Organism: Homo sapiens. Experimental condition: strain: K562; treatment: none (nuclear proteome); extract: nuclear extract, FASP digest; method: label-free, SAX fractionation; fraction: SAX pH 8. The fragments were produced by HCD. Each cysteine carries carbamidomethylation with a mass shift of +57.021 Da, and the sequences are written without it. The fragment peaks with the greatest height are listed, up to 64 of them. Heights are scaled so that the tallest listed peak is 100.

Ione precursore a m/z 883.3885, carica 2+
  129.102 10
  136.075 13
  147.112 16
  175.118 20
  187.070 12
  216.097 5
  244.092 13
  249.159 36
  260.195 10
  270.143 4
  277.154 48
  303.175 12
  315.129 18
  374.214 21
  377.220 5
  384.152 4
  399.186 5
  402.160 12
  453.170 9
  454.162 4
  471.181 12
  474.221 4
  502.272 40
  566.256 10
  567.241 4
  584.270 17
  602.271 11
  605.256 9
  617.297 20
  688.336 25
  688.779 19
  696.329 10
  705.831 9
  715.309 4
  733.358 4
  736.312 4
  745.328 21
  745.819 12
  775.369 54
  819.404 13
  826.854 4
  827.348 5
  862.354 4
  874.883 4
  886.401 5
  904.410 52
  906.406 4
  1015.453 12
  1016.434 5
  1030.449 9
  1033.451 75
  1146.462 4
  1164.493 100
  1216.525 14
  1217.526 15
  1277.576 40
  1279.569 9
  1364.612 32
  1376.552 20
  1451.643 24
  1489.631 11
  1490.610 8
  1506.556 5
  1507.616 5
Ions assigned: y1+ (175.118) | y2+ (303.175) | y3+ (374.214) | y4+ (502.272) | y5+ (617.297) | y6+ (688.336) | y7+ (775.369) | y8+ (904.410) | y9+ (1033.451) | y10+ (1164.493) | y11+ (1277.576) | y12+ (1364.612) | y13+ (1451.643) | b2+ (187.070) | b3+ (315.129) | b4+ (402.160) | b6+ (602.271) | b8+ (862.354) | y8-H2O+ (886.401) | y9-NH3+ (1016.434) | b4-H2O+ (384.152) | b5-H2O+ (471.181) | b6-H2O+ (584.270) | b7-H2O+ (715.309) | QS internal (216.097) | DQ internal (244.092)
Best hit: ADQSSLMEESADQAQR
Confidence in the match: 99%
Molecular formula: C68H112N22O31S
Precursor mass error: +2.3 ppm
Backbone bonds with an ion: 14 of 15
Protein: Dynamin-2 (DNM2, P50570)
Organism: Homo sapiens
Observed mass: 1764.762 Da